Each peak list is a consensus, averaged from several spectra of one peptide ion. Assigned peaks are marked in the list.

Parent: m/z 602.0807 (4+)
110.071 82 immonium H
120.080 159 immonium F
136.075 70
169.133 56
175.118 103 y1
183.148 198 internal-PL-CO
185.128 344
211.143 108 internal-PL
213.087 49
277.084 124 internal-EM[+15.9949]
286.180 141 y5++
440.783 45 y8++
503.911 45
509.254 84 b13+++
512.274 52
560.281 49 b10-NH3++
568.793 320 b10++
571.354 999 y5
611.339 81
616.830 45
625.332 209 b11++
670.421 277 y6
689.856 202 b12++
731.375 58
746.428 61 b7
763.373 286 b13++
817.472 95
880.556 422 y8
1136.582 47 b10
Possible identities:
- HKGPLNVFENIEM[+15.9949]PLVPVLSR 90%
Mods: oxidation on M13; Explained intensity: 81%; Bond coverage: 8 of 20; Source protein: DNA polymerase I (polA, P00582)

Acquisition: This sample is of Escherichia coli origin. The method of fragmentation was HCD.